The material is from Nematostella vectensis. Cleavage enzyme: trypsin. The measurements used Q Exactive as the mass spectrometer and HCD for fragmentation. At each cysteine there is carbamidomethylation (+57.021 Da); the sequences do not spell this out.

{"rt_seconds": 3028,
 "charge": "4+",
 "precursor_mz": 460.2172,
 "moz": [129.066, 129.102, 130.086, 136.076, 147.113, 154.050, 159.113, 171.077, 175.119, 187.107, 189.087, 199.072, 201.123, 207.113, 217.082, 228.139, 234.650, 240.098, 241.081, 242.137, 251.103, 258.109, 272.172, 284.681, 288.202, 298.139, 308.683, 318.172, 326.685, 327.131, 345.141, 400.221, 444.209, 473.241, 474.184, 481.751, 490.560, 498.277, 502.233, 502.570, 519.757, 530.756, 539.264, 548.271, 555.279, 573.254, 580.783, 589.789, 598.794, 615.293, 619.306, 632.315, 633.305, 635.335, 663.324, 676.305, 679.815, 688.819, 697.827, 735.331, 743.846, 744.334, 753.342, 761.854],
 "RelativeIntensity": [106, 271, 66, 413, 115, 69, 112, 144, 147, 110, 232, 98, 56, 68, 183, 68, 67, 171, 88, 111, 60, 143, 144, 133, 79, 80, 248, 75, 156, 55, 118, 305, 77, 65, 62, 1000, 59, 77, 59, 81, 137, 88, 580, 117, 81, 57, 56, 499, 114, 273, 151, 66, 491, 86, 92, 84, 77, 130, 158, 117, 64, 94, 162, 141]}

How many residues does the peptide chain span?
It contains 15 residues.

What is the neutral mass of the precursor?
1836.840 Da, i.e. (m/z − 1.00728) × 4.

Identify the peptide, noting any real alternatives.
1. VSEQESTDYFHSRPR | almost certain, 99%

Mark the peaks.
  175.119 y1+
  272.172 y2+
  326.685 y5++
  400.221 y6++
  481.751 y7++
  539.264 y8++
  589.789 y9++
  633.305 y10++
  697.827 y11++
  761.854 y12++
  187.107 b2+
  444.209 b4+
  573.254 b5+
  498.277 y4-NH3+
  635.335 y5-NH3+
  318.172 y5-NH3++
  473.241 y7-NH3++
  530.756 y8-NH3++
  580.783 y9-H2O++
  688.819 y11-H2O++
  753.342 y12-NH3++
  298.139 b3-H2O+
  159.113 a2+
  171.077 internal ST-H2O
  189.087 internal ST
  199.072 internal SE-H2O
  217.082 internal SE
  240.098 internal EQ-H2O
  258.109 internal EQ
  327.131 internal SEQ-H2O
  345.141 internal SEQ
  474.184 internal SEQE
  136.076 Imm-Y

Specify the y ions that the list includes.
y1, y2, y5, y6, y7, y8, y9, y10, y11 and y12.

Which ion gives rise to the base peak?
m/z: 481.751 | Ion: y7++ | Description: the last 7 residues (YFHSRPR), charge 2+

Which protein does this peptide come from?
pyridoxal 5'-phosphate synthase (NEMVEDRAFT_v1g80869, A7RG83), residues 111 to 125.

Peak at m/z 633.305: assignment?
Ion y10++ is the peak at m/z 633.305: the last 10 residues (STDYFHSRPR), charge 2+.